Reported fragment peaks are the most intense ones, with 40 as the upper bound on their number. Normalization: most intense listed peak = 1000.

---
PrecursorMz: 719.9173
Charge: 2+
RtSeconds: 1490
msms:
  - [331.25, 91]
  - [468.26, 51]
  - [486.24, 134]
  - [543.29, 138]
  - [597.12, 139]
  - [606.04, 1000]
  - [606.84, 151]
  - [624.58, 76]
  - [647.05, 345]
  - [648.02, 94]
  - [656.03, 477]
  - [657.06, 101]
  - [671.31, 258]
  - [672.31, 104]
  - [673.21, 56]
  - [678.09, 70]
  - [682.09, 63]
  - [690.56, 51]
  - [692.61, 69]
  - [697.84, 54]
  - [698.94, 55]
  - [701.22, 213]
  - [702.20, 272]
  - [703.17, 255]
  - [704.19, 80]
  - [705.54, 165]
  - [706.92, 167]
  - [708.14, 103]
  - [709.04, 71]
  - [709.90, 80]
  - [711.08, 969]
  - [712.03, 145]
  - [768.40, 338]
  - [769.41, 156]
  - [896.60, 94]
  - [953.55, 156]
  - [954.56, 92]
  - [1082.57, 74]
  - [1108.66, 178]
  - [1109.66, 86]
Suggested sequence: IDKEGKPKPDLAK - near certain, 99%
Modified residues: none; Chemical formula: C64H111N17O20; Error: +0.6 ppm; Share of listed intensity explained: 57%; Bonds covered: 6 of 12; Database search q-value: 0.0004; Precursor neutral mass: 1437.820 Da; Order taken from the database: I1-D2, G5-K6, P7-D10, L11-A12
Fragment ions: 331.25 = y3+, 768.40 = y7+, 953.55 = y9+, 1082.57 = y10+, 606.04 = y11++, 486.24 = b4+, 1108.66 = b10+, 647.05 = b12++, 468.26 = b4-H2O+, 543.29 = b5+ or y5+, 671.31 = b6+ or y6+, 896.60 = y8+ or b8+, 711.08 = precursor-H2O++, 769.41 = y7+ M+1, 954.56 = y9+ M+1, 1109.66 = b10+ M+1

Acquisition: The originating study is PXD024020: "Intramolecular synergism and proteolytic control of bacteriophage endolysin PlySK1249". Species in the dataset: Streptococcus agalactiae FSL S3-026 and Streptococcus dysgalactiae subsp. equisimilis SK1249. Digestion enzyme: trypsin. Fragments were measured at unit resolution, so match them within 0.5 m/z.